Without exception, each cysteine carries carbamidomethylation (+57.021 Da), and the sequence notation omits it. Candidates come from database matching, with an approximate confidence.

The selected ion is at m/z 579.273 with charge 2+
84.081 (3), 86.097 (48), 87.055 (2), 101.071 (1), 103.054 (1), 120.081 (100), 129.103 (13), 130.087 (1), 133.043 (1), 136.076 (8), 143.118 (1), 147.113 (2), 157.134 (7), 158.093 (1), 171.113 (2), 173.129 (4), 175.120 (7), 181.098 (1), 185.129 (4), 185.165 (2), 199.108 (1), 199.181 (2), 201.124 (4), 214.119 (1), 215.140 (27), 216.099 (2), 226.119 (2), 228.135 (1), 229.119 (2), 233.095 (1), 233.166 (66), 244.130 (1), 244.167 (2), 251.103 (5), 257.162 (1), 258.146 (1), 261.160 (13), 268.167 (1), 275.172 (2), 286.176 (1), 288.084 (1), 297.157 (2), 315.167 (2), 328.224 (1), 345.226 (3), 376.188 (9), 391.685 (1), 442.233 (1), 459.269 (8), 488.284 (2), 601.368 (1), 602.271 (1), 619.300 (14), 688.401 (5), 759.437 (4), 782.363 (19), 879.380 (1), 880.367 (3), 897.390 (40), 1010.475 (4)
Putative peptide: FLDYCNGLR
Confidence: near certain
Modified residues: only the fixed ones; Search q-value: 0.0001; Measured neutral mass: 1156.531 Da; Residues the ladder does not order: G7-L8
Marked peaks: 86.097 is L/I immonium | 87.055 is N immonium | 120.081 is F immonium | 133.043 is C(cam) immonium | 136.076 is Y immonium | 143.118 is internal GL-CO | 158.093 is y1-NH3 | 171.113 is internal GL | 175.120 is y1 | 201.124 is internal LD-CO | 229.119 is internal LD | 233.166 is a2 | 261.160 is b2 | 345.226 is y3 | 376.188 is b3 | 391.685 is y6++ | 459.269 is y4 | 602.271 is y5-NH3 | 619.300 is y5 | 782.363 is y6 | 879.380 is y7-H2O | 880.367 is y7-NH3 | 897.390 is y7 | 1010.475 is y8

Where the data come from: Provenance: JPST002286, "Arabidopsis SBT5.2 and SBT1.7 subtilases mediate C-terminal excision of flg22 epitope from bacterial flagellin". Conditions of this sample: organism: Arabidopsis thaliana; strain: Columbia; material: submerged culture medium; genotype: wild type; medium: B5 liquid medium with 1% sucrose; extract: Lys-C/trypsin digest. Proteins were cut into peptides with trypsin. Acquired on Q Exactive with HCD.